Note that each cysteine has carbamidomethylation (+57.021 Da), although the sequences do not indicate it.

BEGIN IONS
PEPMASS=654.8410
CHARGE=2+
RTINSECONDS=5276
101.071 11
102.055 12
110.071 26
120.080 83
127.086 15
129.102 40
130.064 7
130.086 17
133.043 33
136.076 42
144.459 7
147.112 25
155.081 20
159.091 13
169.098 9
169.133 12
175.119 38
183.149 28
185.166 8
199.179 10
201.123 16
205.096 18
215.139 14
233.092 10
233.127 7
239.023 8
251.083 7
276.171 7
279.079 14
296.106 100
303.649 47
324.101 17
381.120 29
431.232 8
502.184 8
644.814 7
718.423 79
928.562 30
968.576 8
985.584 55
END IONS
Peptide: CYGPIPYGLIR (confidence 0.90)
PTMs: only the fixed ones; Chemical formula: C61H93N15O15S; Precursor mass error: -1.7 ppm; Cleavages seen: 4 of 10
Fragment annotation: 175.119 -> y1, 718.423 -> y6, 928.562 -> y8, 985.584 -> y9, 324.101 -> b2, 381.120 -> b3, 133.043 -> a1, 296.106 -> a2, 127.086 -> GP-CO internal, 155.081 -> GP internal, 431.232 -> YGPI internal, 136.076 -> immonium Y

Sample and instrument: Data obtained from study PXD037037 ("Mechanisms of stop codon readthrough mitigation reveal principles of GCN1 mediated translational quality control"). The study covers Caenorhabditis elegans and Homo sapiens. Proteolysis was carried out with trypsin. Fragmentation: HCD; instrument: Q Exactive HF.